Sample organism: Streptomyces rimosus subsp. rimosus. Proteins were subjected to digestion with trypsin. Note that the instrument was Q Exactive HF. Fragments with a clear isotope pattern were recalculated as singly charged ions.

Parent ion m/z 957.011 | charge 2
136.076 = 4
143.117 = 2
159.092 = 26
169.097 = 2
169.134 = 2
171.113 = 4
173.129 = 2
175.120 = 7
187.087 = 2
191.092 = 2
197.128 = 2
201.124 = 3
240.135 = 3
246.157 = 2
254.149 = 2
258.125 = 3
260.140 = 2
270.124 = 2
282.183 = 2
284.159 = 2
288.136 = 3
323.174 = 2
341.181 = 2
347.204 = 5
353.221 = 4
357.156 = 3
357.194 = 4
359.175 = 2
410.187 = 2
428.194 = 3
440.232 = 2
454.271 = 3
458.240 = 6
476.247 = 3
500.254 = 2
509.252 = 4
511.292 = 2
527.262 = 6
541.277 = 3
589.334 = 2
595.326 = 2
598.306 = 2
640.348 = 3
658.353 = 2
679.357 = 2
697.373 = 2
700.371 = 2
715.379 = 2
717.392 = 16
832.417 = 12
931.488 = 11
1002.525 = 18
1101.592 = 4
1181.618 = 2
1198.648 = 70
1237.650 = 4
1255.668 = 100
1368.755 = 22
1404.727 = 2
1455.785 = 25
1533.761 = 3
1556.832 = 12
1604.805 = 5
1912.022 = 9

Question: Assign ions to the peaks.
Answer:
175.12	y(1)
246.16	y(2)
347.20	y(3)
476.25	y(4)
589.33	y(5)
717.39	y(6)
832.42	y(7)
931.49	y(8)
1002.53	y(9)
1101.59	y(10)
1198.65	y(11)
1255.67	y(12)
1368.76	y(13)
1455.79	y(14)
1556.83	y(15)
171.11	b(2)
357.19	b(3)
458.24	b(4)
658.35	b(6)
715.38	b(7)
700.37	y(6)-NH3
1181.62	y(11)-NH3
1237.65	y(12)-H2O
440.23	b(4)-H2O
527.26	b(5)-H2O
640.35	b(6)-H2O
697.37	b(7)-H2O
143.12	a(2)
169.13	int. PV-CO
173.13	int. SL-CO
197.13	int. PV
201.12	int. SL
254.15	int. GPV
258.13	int. AW
260.14	int. WT-CO
270.12	int. WT-H2O
288.14	int. WT
359.18	int. AWT
159.09	imm. W

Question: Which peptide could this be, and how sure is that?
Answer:
1. VAWTSLGPVAVDQLETAR (99%)

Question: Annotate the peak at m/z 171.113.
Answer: That peak, m/z 171.113, is b(2): the first 2 residues (VA), charge 1+.

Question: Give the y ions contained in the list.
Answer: y1, y2, y3, y4, y5, y6, y7, y8, y9, y10, y11, y12, y13, y14 and y15.